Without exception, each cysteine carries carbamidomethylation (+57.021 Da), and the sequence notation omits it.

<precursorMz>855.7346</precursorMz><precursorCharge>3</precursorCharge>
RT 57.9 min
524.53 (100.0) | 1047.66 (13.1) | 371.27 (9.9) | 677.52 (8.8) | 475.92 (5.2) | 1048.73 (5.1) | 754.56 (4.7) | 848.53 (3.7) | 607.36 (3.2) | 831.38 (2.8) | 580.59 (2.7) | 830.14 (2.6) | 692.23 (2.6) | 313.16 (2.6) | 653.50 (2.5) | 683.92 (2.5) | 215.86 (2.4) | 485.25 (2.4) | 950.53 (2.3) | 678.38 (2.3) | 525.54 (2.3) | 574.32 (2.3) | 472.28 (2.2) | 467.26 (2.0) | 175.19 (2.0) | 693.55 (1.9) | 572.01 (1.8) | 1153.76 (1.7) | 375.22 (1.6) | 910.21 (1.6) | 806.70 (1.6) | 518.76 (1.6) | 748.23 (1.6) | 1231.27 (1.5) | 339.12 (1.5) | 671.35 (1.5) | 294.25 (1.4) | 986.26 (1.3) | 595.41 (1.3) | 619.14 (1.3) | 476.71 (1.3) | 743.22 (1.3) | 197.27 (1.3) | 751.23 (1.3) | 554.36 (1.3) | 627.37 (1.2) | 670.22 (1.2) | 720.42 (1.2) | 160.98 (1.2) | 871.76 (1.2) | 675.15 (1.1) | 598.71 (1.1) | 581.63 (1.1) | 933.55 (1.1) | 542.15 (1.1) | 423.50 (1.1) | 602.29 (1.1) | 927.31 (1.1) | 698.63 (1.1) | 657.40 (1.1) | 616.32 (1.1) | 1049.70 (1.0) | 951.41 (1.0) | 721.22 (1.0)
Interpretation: GMADDETQPNTATSVPPVGPNDPVR
Reliability: very likely
Also possible: none found
Elemental formula: C106H169N31O41S; Calculated mass: 2564.1813 Da; Mass error: +0.3 ppm; Explained intensity: 61%; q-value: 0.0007; Protein: Sec-independent protein translocase protein TatA (tatA, A9W7L6); Protein positions: 42-66; Precursor neutral mass: 2564.182 Da
Peak annotations: y10^2 524.53; y10 1047.66; y3 371.27; y9^2 475.92; y10 iso1 1048.73; b12-H2O^2 607.36; b8-NH3 831.38; a7 692.23; y9 950.53; b5-H2O 472.28; y9 iso1 951.41

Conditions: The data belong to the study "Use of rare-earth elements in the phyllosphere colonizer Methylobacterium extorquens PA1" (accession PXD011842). This sample is of Methylorubrum extorquens PA1 origin. Sample details: strain: PA1; material: bacterial cells. Peptides were generated by digestion with trypsin. MS/MS on Orbitrap Fusion, fragmentation by HCD. The fragment scans are low resolution (about ±0.5 m/z).